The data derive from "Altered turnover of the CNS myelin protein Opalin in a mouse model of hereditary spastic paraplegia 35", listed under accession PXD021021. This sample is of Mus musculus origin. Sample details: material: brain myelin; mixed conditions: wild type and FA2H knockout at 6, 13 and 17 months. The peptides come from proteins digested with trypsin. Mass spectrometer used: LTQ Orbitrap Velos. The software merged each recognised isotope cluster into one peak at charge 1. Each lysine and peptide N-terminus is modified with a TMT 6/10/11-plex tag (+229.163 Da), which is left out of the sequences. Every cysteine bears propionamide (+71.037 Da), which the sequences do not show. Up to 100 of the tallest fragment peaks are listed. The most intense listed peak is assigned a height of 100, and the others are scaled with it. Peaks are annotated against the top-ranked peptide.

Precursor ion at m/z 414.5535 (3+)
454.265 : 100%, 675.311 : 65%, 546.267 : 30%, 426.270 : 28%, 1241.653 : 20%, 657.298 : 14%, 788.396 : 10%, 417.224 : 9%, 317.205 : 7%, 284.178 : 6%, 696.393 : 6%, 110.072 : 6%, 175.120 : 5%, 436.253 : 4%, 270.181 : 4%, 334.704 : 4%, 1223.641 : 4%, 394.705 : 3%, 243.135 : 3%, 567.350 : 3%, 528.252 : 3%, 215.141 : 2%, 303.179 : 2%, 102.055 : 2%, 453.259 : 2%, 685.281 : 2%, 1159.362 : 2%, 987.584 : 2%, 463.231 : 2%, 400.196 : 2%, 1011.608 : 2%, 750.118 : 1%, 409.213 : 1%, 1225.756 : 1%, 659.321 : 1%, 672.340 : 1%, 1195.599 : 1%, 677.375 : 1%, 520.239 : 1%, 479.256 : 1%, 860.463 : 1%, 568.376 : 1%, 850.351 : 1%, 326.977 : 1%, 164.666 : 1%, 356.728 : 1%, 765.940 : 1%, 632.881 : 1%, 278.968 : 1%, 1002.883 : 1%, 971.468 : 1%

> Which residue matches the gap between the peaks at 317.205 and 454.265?
Gap 137.060: histidine (H), residue mass 137.059.

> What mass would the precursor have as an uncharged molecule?
1240.639 Da, where the mass equals 3 times (m/z − 1.00728).

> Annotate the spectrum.
454.265 b(2)+ | 675.311 y(5)+ | 546.267 y(4)+ | 426.270 a(2)+ | 1241.653 precursor+ | 657.298 y(5)-H2O+ | 788.396 y(6)+ | 417.224 y(3)+ | 317.205 b(1)+ | 284.178 b(3)++ | 696.393 b(4)+ | 110.072 imm H | 175.120 y(1)+ | 436.253 b(2)-H2O+ | 394.705 y(6)++ | 243.135 internal IE | 567.350 b(3)+ | 528.252 y(4)-H2O+ | 215.141 internal IE-CO | 303.179 y(2)+ | 102.055 imm E | 463.231 y(7)++ | 400.196 y(3)-NH3+

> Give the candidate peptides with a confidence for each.
* SHIEENQR, 99%

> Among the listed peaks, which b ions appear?
b1, b2, b3 and b4.

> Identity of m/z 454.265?
m/z: 454.265 | Ion: b(2)+ | Description: the first 2 residues (SH), charge 1+

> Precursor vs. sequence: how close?
Calc. m/z 414.5527, error +1.9 ppm.

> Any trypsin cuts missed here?
Zero missed sites.